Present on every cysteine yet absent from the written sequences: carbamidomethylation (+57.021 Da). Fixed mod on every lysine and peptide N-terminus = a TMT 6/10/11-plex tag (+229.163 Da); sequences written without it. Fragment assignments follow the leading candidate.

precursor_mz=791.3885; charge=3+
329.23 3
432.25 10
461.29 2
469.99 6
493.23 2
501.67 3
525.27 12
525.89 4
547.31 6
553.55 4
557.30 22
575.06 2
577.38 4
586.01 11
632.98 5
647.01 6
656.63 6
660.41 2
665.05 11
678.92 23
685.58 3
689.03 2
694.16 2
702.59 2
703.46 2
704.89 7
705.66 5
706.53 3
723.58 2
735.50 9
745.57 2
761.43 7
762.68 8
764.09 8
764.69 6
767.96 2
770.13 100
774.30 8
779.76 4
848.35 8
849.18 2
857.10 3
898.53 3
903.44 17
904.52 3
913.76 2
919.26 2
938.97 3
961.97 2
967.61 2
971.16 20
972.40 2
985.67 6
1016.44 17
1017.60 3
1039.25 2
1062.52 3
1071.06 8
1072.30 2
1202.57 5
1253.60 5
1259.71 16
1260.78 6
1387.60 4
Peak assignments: 432.25 -> y_4; 547.31 -> y_5; 660.41 -> y_6; 774.30 -> y_7; 903.44 -> y_8; 1016.44 -> y_9; 1202.57 -> y_10; 1259.71 -> y_11; 1387.60 -> y_12; 898.53 -> y_16^2; 577.38 -> b_3; 761.43 -> b_5; 985.67 -> b_7; 557.30 -> b_8^2; 586.01 -> b_9^2; 678.92 -> b_10^2; 735.50 -> b_11^2; 857.10 -> b_13^2; 913.76 -> b_14^2; 971.16 -> b_15^2; 1071.06 -> b_17^2; 904.52 -> y_8 13C; 1017.60 -> y_9 13C; 1260.78 -> y_11 13C
Potential peptides:
- M[Oxidation]AELASHQGWLENIDAEGR: 99%
Modifications: oxidation on M1 | Molecular formula: C98[13C]4H159N28[15N]O34S | Calculated monoisotopic mass: 2371.1429 Da | Intensity explained: 46% | Cleavages seen: 12 of 18 | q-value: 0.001 | From protein: Spectrin beta chain, erythrocytic (Sptb, P15508) | Residues: 1311-1329 | Specificity: one end was not made by the enzyme | Order taken from the database: M1-E3, L4-A5, S6-H7, A16-E17, G18-R19

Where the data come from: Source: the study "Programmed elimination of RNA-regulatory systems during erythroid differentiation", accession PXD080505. Species listed for the study: Homo sapiens and Mus musculus. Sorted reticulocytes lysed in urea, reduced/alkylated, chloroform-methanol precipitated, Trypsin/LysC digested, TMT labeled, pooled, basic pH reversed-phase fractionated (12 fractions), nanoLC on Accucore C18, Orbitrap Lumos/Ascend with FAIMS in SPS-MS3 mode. The sample: material: sorted blood reticulocytes; method: TMT multiplexed, SPS-MS3 with FAIMS; fraction: BPRP fraction 10. Proteolysis: trypsin. These are CID spectra. The fragment scans are low resolution (about ±0.5 m/z).